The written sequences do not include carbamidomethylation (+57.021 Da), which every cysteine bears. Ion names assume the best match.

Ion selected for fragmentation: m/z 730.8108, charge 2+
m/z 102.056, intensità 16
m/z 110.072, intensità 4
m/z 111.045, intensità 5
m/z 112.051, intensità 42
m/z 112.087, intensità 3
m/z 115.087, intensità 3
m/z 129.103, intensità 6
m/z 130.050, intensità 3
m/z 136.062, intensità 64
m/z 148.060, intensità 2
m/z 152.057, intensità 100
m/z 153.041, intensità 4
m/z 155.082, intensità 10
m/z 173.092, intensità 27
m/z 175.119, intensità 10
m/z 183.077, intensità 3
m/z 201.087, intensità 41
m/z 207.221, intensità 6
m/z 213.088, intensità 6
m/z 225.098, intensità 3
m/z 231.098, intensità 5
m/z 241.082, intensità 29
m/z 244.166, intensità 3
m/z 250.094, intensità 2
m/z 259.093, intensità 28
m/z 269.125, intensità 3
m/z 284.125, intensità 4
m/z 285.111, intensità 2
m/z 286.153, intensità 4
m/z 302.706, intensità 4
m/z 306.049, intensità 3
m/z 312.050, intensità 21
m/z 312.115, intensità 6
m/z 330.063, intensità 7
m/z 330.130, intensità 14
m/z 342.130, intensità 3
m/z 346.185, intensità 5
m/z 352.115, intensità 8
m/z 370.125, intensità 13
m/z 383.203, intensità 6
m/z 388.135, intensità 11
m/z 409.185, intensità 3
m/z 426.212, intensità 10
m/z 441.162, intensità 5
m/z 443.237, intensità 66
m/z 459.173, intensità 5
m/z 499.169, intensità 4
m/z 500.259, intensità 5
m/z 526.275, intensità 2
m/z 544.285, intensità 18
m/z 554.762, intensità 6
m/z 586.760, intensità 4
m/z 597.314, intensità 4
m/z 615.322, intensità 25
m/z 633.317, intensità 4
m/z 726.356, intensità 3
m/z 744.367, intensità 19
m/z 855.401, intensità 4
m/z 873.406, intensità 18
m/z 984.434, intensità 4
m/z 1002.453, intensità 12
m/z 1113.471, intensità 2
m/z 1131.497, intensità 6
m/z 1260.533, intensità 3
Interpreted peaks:
175.119: y1 +R
346.185: y4 +GGG
443.237: y5 +P
544.285: y6 +T
615.322: y7 +A
744.367: y8 +E
873.406: y9 +E
1002.453: y10 +E
1131.497: y11 +E
1260.533: y12 +E
201.087: b2 +AE
330.130: b3 +E
459.173: b4 +E
426.212: y5-NH3
526.275: y6-H2O
597.314: y7-H2O
726.356: y8-H2O
855.401: y9-H2O
984.434: y10-H2O
1113.471: y11-H2O
183.077: b2-H2O
312.115: b3-H2O
441.162: b4-H2O
173.092: a2
155.082: PG internal
231.098: EE-CO internal
241.082: EE-H2O internal
259.093: EE internal
269.125: PGGG internal
370.125: EEE-H2O internal
388.135: EEE internal
102.056: E immonium
112.087: R-NH3 immonium
Top candidate: AEEEEEEATPGGGR - confident
Mods: none
Elemental formula: C57H89N17O28
Calculated monoisotopic mass: 1459.6063 Da
Precursor error: +0.5 ppm
Share of listed intensity explained: 56%
Source protein: Plasma membrane ATPase (pma-1, P07038)
Position in protein: 60-73
Species: Neurospora crassa
Termini: one end was not made by the enzyme
Residues the ladder does not order: A1-E2

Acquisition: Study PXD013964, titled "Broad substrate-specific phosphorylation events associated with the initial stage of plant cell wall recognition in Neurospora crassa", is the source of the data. The sample is from Neurospora crassa. Experimental condition: strain: FGSC 2489; genotype: wild type; medium: Vogel's salts, pre-grown on 2% sucrose; treatment: D-galacturonic acid + L-rhamnose; dose: 1 mM each; time: 2 minute; extract: IMAC phosphopeptide enrichment. Proteolytic enzyme: trypsin. MS instrument: Q Exactive.